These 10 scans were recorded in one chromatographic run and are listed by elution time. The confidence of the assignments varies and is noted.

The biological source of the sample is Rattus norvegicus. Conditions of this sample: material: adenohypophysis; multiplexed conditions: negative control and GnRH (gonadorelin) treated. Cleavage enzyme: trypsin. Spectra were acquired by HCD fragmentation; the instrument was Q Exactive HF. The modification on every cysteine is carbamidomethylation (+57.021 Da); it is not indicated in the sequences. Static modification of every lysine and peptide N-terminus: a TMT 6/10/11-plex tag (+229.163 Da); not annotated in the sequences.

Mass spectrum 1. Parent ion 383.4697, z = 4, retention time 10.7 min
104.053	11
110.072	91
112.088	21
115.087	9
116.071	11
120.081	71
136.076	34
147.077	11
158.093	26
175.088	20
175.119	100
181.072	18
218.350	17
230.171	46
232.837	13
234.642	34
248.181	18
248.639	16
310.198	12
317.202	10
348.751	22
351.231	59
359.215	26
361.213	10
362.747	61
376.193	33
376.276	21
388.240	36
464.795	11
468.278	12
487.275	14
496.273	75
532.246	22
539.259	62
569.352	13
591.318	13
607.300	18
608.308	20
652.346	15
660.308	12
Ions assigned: 110.072 immonium H, 112.088 immonium R-17, 120.081 immonium F, 158.093 y1-17, 175.119 y1, 230.171 tag ion, 310.198 b4^3, 362.747 b2^2, 464.795 b4^2, 532.246 y5, 660.308 y7
Sequence: KHFGAGGNQ(+0.98)R (confidence 70%) / KHFGAGGN(+0.98)QR (confidence 25%)
Too few site-determining ions to place the modification firmly.
Protein match: Vacuolar protein sorting-associated protein 35 (Vps35, A0A8I6AI89)
Protein's organism: Rattus norvegicus

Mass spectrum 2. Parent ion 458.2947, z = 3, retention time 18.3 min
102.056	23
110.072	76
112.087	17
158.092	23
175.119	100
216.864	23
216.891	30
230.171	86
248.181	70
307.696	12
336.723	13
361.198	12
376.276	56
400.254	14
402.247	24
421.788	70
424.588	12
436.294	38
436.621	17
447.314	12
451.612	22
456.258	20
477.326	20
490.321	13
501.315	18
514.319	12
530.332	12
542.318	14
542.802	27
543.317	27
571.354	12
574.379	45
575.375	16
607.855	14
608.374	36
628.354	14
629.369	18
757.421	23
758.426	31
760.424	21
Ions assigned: 112.087 immonium R-17, 230.171 tag ion, 376.276 y1, 400.254 b5^2, 477.326 y2, 574.379 y3
Sequence: RNTVVPTK (confidence 40%) / other (confidence 60%)

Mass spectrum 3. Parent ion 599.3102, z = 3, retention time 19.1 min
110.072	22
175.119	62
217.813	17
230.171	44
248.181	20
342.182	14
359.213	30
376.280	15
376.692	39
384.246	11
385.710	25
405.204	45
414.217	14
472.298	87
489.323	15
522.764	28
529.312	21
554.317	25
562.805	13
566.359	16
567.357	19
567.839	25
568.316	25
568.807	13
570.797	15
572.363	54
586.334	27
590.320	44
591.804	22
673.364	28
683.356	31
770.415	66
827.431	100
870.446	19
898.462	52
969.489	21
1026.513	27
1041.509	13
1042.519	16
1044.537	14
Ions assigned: 175.119 y1, 230.171 tag ion, 384.246 b2, 385.710 y8^2, 414.217 y9^2, 529.312 y5, 554.317 b4, 568.316 y6-18, 586.334 y6, 673.364 y7, 683.356 b5, 770.415 y8, 827.431 y9, 898.462 b8, 969.489 b9, 1026.513 b10
Sequence: GPP(+15.99)GESGAAGPSGPIGSR (confidence 75%) / other (confidence 25%)

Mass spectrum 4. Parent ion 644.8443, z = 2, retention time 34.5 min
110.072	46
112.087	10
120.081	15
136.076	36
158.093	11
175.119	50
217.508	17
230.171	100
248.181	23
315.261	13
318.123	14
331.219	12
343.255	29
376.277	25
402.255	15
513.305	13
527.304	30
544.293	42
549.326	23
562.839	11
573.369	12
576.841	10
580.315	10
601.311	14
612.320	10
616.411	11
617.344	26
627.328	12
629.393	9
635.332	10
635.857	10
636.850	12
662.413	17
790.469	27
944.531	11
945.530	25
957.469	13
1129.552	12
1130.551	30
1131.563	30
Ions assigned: 112.087 immonium R-17, 120.081 immonium F, 136.076 immonium Y, 158.093 y1-17, 175.119 y1, 230.171 tag ion, 318.123 y2-17, 331.219 b1, 402.255 b2, 549.326 b3, 635.332 precursor-18^2, 662.413 b4, 790.469 b5, 957.469 y7
Sequence: TAFLQYCR isolated at M+1 (confidence 99%)
Molecular formula: C55[13C]4H91N14[15N]O15S
Bond coverage: 6 of 7
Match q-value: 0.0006

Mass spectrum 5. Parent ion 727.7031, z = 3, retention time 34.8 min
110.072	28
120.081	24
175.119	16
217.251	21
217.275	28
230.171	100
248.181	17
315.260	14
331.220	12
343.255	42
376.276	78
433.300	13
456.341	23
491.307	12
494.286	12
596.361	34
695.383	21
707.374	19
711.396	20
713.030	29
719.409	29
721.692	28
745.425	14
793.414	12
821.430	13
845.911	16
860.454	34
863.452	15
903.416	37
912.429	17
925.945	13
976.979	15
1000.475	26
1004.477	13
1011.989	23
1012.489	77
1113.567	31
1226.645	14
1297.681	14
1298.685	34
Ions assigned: none made
Sequence: no peptide assigned

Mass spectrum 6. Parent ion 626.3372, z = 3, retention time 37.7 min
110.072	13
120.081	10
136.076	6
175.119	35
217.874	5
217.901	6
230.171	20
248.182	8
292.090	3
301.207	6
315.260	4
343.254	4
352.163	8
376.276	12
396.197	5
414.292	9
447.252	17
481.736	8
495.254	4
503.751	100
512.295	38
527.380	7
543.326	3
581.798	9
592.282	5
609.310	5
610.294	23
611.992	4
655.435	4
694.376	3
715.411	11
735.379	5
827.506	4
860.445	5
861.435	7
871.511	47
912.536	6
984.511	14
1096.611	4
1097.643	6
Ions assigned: 175.119 y1, 230.171 tag ion, 292.090 int(PGD(+21.98)), 301.207 b1, 414.292 b2, 503.751 y10^2, 527.380 b3, 543.326 y5, 655.435 b5, 715.411 y7, 871.511 b7
Sequence: ALIGATDPGDATPGTIR plus a sodium ion in place of a proton (+21.982 Da), site not determined (confidence 90%)
Protein match: Nucleoside diphosphate kinase (Nme3, Q99NI1)
Protein's organism: Rattus norvegicus

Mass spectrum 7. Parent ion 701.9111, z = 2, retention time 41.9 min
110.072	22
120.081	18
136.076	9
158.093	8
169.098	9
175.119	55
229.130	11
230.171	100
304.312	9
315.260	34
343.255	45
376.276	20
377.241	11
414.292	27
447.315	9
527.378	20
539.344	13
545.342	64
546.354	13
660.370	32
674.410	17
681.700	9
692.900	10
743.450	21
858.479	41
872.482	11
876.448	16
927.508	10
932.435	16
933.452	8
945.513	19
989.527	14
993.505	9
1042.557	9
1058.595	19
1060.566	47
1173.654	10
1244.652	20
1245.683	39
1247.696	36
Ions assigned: 158.093 y1-17, 175.119 y1, 229.130 y2-17, 230.171 tag ion, 315.260 a1, 343.255 b1, 414.292 b2, 527.378 b3, 545.342 y5, 660.370 y6, 692.900 precursor-18^2, 743.450 b5, 858.479 b6, 876.448 y8, 927.508 b7-18, 945.513 b7, 989.527 y9, 1042.557 y10-18, 1058.595 b8, 1060.566 y10
Sequence: IALTDN(+0.98)SLVAR (confidence 99%)
Molecular formula: C58[13C]4H108N15[15N]O20
Bond coverage: 8 of 10
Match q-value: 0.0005

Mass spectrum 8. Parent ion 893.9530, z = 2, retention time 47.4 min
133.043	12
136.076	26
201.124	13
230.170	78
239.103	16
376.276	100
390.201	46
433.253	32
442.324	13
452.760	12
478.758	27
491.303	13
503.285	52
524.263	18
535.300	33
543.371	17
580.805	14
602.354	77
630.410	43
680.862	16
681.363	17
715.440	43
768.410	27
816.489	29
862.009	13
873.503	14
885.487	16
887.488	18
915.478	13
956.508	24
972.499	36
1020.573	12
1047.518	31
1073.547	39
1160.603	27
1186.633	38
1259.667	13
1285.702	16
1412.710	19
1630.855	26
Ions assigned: 133.043 immonium C(cam), 136.076 immonium Y, 230.170 tag ion, 239.103 y2, 442.324 b2, 543.371 b3, 630.410 b4, 887.488 b6, 1047.518 b7, 1160.603 b8, 1259.667 b9
Sequence: LVTSPCCIVTSTYG (confidence 99%)
Molecular formula: C74[13C]4H128N17[15N]O25S2
Bond coverage: 8 of 13
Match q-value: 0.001

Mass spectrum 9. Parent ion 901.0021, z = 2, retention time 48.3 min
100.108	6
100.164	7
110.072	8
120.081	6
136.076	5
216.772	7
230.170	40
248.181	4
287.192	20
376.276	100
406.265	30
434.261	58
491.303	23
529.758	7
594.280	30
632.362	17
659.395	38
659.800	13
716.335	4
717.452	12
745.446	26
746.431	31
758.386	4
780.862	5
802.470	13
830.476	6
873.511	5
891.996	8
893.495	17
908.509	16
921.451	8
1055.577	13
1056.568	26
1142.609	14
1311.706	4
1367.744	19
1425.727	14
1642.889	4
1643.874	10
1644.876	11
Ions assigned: 120.081 immonium F, 136.076 immonium Y, 230.170 tag ion, 287.192 b1, 376.276 y1, 406.265 a2, 434.261 b2, 491.303 y2, 632.362 b4, 659.395 y4, 717.452 a5, 745.446 b5, 746.431 y5, 891.996 precursor-18^2, 893.495 y6, 908.509 b6, 1055.577 b7, 1142.609 b8, 1367.744 y10, 1425.727 b11
Sequence: GFPTIYFSPAN(+0.98)K (confidence 99%)
Molecular formula: C81[13C]8H131N15[15N]2O22
Bond coverage: 9 of 11
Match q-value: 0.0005
Protein match: Protein disulfide-isomerase A3 (Pdia3, P11598)
Protein's organism: Rattus norvegicus

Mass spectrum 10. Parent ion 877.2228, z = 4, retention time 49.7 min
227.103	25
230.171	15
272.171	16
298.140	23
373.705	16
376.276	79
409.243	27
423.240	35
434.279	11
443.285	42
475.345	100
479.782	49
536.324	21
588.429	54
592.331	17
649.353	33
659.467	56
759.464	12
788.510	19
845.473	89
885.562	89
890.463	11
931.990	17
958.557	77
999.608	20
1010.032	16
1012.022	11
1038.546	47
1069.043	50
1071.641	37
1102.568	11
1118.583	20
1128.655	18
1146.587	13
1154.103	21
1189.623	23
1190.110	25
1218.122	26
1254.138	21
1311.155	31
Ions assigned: 227.103 int(PE), 230.171 tag ion, 298.140 int(PEA), 376.276 y1, 434.279 y6-18^2, 443.285 y6^2, 475.345 y2, 588.429 y3, 592.331 b3, 649.353 b4, 659.467 y4, 788.510 y5, 845.473 b6, 885.562 y6, 931.990 y15^2, 958.557 b7, 999.608 y7, 1010.032 y17^2, 1038.546 y18^2, 1071.641 b8, 1102.568 y19^2, 1128.655 b9, 1218.122 y22^2
Sequence: SFQGPVLIGSSQGGVNIEDVAAENPEAIVK, carrying a sodium ion in place of a proton (+21.982 Da) at an undetermined site (confidence 90%)